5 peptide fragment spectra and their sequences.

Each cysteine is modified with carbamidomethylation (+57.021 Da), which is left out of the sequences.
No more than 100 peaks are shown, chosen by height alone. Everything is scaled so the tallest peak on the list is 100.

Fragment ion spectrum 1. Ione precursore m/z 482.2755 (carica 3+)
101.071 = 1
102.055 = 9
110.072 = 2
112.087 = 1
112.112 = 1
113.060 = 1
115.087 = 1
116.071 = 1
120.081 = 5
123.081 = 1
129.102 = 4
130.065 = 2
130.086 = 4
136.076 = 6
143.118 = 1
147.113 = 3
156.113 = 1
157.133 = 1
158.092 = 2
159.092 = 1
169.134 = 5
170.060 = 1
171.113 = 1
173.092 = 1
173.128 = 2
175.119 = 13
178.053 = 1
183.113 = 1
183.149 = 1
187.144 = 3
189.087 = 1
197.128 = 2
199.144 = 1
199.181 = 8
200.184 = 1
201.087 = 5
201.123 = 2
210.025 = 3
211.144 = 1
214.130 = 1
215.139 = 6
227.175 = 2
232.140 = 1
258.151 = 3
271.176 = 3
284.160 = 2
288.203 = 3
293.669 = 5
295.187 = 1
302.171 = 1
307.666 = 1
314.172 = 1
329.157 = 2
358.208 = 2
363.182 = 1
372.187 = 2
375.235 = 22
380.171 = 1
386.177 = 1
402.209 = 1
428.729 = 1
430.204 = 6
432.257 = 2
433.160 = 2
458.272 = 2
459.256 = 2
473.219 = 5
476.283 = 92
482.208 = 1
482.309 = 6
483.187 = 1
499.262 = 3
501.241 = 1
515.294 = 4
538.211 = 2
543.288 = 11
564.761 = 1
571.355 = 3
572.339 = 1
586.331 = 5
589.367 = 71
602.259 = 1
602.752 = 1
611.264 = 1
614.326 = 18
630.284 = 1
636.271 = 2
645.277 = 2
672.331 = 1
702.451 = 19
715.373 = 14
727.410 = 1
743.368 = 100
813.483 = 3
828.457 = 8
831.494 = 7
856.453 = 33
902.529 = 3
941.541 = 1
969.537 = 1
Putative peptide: GRDTIAEIITSIR
Confidence: 0.99
Marked peaks:
- 743.368: b(7)
- 476.283: y(4)
- 589.367: y(5)
- 856.453: b(8)
- 375.235: y(3)
- 702.451: y(6)
- 614.326: b(6)
- 715.373: a(7)
- 175.119: y(1)
- 543.288: b(5)
- 102.055: immonium E
- 199.181: II-CO internal
- 828.457: a(8)
- 831.494: y(7)
- 430.204: b(4)
- 215.139: TI internal
- 201.087: AE internal
- 586.331: a(6)
- 515.294: a(5)
- 187.144: TI-CO internal
- 288.203: y(2)
- 271.176: y(2)-NH3
- 571.355: y(5)-H2O
- 902.529: y(8)
- 813.483: y(7)-H2O
- 227.175: II internal
- 197.128: TI-H2O internal
- 158.092: y(1)-NH3
- 284.160: ITS-H2O internal
- 458.272: y(4)-H2O
- 358.208: y(3)-NH3
- 329.157: b(3)
- 173.128: SI-CO internal
- 201.123: SI internal
- 459.256: y(4)-NH3
- 372.187: b(7)²⁺
- 173.092: AE-CO internal
- 969.537: b(9)
- 189.087: TS internal
- 402.209: a(4)
- 941.541: a(9)
- 112.087: immonium R-NH3
- 200.184: II-CO internal+i
- 295.187: y(5)²⁺
- 302.171: ITS internal
- 307.666: b(6)²⁺
- 428.729: b(8)²⁺
- 572.339: y(5)-NH3
- 214.130: b(2)
- 314.172: IAE internal
- 183.113: SI-H2O internal
- 363.182: b(7)-H2O²⁺

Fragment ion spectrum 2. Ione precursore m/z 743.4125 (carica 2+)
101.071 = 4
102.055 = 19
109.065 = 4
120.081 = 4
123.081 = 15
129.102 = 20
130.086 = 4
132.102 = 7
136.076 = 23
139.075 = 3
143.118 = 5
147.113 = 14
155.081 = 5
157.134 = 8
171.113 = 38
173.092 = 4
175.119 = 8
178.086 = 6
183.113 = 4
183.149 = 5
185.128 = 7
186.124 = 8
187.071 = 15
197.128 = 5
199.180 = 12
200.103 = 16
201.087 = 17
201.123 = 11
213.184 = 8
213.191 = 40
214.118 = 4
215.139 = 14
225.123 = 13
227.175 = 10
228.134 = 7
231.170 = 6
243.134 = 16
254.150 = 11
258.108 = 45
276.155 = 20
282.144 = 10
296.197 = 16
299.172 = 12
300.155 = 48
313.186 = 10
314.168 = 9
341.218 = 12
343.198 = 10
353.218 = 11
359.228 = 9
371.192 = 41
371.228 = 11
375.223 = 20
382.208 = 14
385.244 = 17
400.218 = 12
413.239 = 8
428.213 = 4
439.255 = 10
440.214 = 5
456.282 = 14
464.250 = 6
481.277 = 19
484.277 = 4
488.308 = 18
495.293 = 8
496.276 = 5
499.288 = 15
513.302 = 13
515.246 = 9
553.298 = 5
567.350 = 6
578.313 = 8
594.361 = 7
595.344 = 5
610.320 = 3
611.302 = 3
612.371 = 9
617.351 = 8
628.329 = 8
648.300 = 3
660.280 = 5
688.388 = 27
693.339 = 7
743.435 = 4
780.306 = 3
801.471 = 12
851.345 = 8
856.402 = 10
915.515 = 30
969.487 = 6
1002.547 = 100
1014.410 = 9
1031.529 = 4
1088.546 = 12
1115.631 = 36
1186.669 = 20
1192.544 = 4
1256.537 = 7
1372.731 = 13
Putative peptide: LGEALSNLAEIVEK
Confidence: 0.99
Marked peaks:
- 1002.547: y(9)
- 300.155: b(3)
- 258.108: GEA internal
- 371.192: b(4)
- 171.113: b(2)
- 1115.631: y(10)
- 915.515: y(8)
- 688.388: y(6)
- 276.155: y(2)
- 1186.669: y(11)
- 129.102: y(1)-H2O
- 375.223: y(3)
- 102.055: immonium E
- 488.308: y(4)
- 147.113: y(1)
- 456.282: a(5)
- 1372.731: y(13)
- 299.172: NLA internal
- 801.471: y(7)
- 282.144: b(3)-H2O
- 343.198: a(4)
- 617.351: y(5)
- 413.239: AEIV internal
- 143.118: a(2)
- 553.298: b(6)-H2O
- 428.213: NLAE internal
- 130.086: y(1)-NH3
- 484.277: b(5)

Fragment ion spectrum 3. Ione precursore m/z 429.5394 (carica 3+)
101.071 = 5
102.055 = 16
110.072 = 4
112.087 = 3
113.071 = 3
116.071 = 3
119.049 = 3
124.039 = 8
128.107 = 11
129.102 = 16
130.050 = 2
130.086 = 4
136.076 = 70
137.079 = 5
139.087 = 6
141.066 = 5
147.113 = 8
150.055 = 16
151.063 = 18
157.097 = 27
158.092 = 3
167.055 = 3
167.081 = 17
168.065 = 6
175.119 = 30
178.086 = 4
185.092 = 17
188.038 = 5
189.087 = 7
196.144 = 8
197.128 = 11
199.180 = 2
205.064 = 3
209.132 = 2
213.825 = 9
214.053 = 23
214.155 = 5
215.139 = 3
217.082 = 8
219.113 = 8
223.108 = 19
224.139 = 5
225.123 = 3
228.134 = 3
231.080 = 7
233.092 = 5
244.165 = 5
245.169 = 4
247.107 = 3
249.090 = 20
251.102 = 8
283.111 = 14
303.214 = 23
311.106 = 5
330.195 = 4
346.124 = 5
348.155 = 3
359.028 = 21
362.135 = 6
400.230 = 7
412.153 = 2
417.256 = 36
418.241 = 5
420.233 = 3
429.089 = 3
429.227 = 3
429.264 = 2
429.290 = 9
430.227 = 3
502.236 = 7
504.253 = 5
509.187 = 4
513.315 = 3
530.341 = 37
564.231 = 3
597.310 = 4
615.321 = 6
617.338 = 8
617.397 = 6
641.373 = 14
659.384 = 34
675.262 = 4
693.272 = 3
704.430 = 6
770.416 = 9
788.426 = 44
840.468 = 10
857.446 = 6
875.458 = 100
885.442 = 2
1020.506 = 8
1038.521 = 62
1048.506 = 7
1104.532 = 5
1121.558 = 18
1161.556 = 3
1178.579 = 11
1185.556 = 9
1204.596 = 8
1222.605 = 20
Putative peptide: TM[Oxidation]YSEELNKR
Confidence: 0.99
Marked peaks:
- 875.458: y(7)
- 136.076: immonium Y
- 1038.521: y(8)
- 788.426: y(6)
- 530.341: y(4)
- 417.256: y(3)
- 659.384: y(5)
- 175.119: y(1)
- 303.214: y(2)
- 249.090: b(2)
- 223.108: YS-CO internal
- 1121.558: y(9)-CH4SO
- 185.092: b(2)-CH4SO
- 102.055: immonium E
- 641.373: y(5)-H2O
- 283.111: M[Oxidation]Y-CO internal
- 1185.556: y(9)
- 770.416: y(6)-H2O
- 251.102: YS internal
- 217.082: SE internal
- 1020.506: y(8)-H2O
- 400.230: y(3)-NH3
- 189.087: SE-CO internal
- 231.080: b(2)-H2O
- 857.446: y(7)-H2O
- 137.079: immonium Y+i
- 346.124: SEE internal
- 311.106: M[Oxidation]Y internal
- 233.092: YS-H2O internal
- 330.195: y(5)²⁺
- 509.187: YSEE internal
- 158.092: y(1)-NH3
- 112.087: immonium R-NH3
- 693.272: b(6)-CH4SO
- 564.231: b(5)-CH4SO
- 348.155: b(3)-CH4SO
- 228.134: LN internal
- 513.315: y(4)-NH3
- 412.153: b(3)
- 209.132: y(3)²⁺

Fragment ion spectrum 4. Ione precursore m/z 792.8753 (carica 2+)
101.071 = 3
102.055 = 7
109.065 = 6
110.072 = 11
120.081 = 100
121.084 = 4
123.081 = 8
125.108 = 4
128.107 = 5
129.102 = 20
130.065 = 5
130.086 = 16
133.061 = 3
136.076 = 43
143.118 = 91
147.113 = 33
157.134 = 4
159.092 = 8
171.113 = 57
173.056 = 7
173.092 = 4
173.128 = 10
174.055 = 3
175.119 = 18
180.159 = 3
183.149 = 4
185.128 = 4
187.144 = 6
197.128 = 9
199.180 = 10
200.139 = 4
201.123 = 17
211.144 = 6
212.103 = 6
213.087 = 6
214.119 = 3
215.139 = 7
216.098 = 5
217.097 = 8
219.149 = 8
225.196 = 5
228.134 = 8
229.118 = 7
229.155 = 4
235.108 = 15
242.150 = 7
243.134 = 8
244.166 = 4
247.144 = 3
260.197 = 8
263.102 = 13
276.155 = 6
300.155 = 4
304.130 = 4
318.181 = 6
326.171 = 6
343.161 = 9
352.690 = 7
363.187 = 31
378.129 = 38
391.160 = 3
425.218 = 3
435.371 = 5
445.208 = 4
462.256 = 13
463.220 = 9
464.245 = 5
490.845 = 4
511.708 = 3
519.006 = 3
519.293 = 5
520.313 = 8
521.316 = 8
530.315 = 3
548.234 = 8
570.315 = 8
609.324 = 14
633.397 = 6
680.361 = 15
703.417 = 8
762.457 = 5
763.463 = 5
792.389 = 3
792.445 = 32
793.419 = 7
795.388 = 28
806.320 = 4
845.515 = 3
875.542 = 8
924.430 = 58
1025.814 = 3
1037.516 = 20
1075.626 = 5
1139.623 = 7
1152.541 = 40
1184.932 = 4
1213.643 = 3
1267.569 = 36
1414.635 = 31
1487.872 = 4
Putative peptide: AVFDDIEDAFVSEK
Confidence: 0.99
Marked peaks:
- 120.081: immonium F
- 143.118: a(2)
- 924.430: y(8)
- 171.113: b(2)
- 1152.541: y(10)
- 378.129: FDD internal
- 1267.569: y(11)
- 147.113: y(1)
- 363.187: y(3)
- 1414.635: y(12)
- 795.388: y(7)
- 1037.516: y(9)
- 129.102: y(1)-H2O
- 201.123: DI-CO internal
- 130.086: y(1)-NH3
- 235.108: FD-CO internal
- 680.361: y(6)
- 609.324: y(5)
- 462.256: y(4)
- 263.102: FD internal
- 463.220: FVSE internal
- 219.149: VF-CO internal
- 548.234: b(5)
- 243.134: IE internal
- 229.118: DI internal
- 215.139: IE-CO internal
- 102.055: immonium E
- 318.181: b(3)
- 276.155: y(2)
- 121.084: immonium F+i
- 247.144: VF internal

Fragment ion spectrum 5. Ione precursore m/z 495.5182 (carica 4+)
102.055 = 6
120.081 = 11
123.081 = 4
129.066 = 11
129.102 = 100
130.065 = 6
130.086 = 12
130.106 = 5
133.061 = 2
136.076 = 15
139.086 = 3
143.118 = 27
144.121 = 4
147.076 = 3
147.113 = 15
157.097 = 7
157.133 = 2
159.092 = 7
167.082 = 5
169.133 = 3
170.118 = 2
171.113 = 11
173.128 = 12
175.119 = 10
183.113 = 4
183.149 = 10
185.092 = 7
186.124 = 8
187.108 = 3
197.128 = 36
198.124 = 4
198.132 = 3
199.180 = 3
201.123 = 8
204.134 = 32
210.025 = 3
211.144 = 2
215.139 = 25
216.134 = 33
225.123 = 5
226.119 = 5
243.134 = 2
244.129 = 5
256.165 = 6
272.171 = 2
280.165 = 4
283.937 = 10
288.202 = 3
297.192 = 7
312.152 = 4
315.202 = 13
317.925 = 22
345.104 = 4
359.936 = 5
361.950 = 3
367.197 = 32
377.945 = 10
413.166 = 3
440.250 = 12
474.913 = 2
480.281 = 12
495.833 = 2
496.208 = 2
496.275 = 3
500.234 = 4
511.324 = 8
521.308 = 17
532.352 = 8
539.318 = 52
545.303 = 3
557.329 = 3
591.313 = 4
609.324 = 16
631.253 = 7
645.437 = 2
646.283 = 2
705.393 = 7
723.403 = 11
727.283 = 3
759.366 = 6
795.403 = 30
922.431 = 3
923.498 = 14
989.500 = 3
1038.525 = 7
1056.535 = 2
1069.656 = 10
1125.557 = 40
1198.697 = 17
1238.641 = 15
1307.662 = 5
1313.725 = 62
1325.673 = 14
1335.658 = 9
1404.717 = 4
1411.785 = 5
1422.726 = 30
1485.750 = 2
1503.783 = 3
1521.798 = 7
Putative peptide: EISKVPSLSDKWEIYGK
Confidence: 0.99
Marked peaks:
- 129.102: y(1)-H2O
- 539.318: b(5)-H2O
- 1125.557: y(9)
- 197.128: VP internal
- 216.134: SK internal
- 204.134: y(2)
- 367.197: y(3)
- 1422.726: y(12)
- 795.403: y(6)
- 215.139: a(2)
- 609.324: y(5)
- 136.076: immonium Y
- 147.113: y(1)
- 1238.641: y(10)
- 1325.673: y(11)
- 923.498: y(7)
- 315.202: SKV internal
- 440.250: b(4)-H2O
- 173.128: IS-CO internal
- 130.086: y(1)-NH3
- 480.281: y(4)
- 723.403: b(7)-H2O
- 186.124: y(2)-H2O
- 201.123: IS internal
- 185.092: PS internal
- 157.097: PS-CO internal
- 1038.525: y(8)
- 1521.798: y(13)
- 159.092: immonium W
- 297.192: SKV-H2O internal
- 102.055: a(1)
- 130.106: y(1)-H2O+i
- 244.129: DK internal
- 167.082: PS-H2O internal
- 225.123: b(2)-H2O
- 1307.662: y(11)-H2O
- 312.152: b(3)-H2O
- 198.124: SK-H2O internal
- 183.113: IS-H2O internal
- 500.234: PSLSD internal
- 591.313: y(5)-H2O
- 1404.717: y(12)-H2O
- 1503.783: y(13)-H2O
- 198.132: VP internal+i
- 169.133: VP-CO internal
- 187.108: y(2)-NH3
- 557.329: b(5)
- 243.134: b(2)
- 474.913: y(12)³⁺

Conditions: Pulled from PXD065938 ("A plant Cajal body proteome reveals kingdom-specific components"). The biological source of the sample is Nicotiana benthamiana. The protein sample was treated with trypsin for digestion. Fragment m/z values are singly charged equivalents where a charge could be assigned, and as recorded otherwise.